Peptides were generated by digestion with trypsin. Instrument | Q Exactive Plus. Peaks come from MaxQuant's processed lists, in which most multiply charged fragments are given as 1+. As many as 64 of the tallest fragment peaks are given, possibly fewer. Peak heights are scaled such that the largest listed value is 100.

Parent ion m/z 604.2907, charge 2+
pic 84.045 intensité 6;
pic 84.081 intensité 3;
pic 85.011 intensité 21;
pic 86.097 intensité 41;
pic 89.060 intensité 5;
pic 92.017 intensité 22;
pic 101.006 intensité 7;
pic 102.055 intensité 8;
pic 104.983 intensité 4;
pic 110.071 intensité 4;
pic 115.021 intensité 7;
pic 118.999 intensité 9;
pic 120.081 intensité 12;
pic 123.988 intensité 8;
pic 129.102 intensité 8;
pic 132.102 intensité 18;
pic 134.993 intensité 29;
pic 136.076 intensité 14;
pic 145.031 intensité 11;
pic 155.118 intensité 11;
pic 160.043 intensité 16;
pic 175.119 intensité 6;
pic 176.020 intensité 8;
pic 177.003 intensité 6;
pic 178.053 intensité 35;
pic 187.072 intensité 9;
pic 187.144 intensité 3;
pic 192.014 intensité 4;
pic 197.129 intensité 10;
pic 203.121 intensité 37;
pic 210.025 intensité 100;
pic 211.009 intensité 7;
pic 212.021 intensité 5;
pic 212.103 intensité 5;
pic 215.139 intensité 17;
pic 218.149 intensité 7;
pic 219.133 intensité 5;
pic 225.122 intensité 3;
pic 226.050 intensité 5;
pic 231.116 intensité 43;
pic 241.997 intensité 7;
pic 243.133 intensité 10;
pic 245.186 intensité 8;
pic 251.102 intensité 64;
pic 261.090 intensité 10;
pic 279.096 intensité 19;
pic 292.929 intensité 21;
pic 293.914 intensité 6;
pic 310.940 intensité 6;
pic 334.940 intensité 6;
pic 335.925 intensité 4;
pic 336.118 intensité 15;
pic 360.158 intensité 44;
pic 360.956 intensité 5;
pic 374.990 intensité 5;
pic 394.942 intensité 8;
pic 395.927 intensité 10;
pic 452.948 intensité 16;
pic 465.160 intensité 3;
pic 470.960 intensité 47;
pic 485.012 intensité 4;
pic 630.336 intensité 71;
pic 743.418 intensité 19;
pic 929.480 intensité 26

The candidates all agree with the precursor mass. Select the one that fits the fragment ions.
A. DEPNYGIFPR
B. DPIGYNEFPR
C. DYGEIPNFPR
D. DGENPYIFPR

C, namely DYGEIPNFPR. Compare the matched b and y ions: 1 for A, 1 for B, 7 for C and 1 for D.

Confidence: near certain
Assigned peaks: 630.336 [y5], 251.102 [a2], 86.097 [imm. L/I], 929.480 [y8], 279.096 [b2], 743.418 [y6], 336.118 [b3], 136.076 [imm. Y], 120.081 [imm. F], 261.090 [b2-H2O], 102.055 [imm. E], 84.045 [imm. E-H2O], 175.119 [y1], 465.160 [b4]